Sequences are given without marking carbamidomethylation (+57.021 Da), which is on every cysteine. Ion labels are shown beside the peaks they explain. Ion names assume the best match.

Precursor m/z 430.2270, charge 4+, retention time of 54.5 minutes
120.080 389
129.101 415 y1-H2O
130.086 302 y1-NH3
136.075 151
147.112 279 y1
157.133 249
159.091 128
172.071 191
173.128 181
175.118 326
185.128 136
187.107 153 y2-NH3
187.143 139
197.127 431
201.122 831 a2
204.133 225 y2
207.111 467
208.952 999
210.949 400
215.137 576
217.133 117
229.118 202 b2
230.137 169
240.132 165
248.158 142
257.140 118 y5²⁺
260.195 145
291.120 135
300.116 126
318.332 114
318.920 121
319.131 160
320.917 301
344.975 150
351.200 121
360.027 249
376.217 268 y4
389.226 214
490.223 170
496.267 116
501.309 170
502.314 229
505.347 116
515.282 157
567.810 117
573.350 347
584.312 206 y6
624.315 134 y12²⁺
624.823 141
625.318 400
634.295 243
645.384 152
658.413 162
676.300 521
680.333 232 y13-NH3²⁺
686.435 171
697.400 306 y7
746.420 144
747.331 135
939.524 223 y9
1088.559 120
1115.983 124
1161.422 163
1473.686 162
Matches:
* VELENGHEIIAHTAGK: very strong
Modified residues: none
Chemical formula: C74H120N22O25
Theoretical neutral mass: 1716.8795 Da
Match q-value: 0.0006
Order not fixed by the main ion series: V1-E2, L3-E4, N5-H7, E8-I9, T13-A14

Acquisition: Experimental condition: organism: bacterioplankton community (unclassified bacteria); material: seawater, 0.2-3 µm filter fraction (free-living bacteria); setting: coastal North Sea, 1 m depth, spring phytoplankton bloom; time: sampling day 7; time of day: 9 pm (late); fraction: gel slice 20. The digesting enzyme was trypsin. Run on Q Exactive, fragmented with HCD.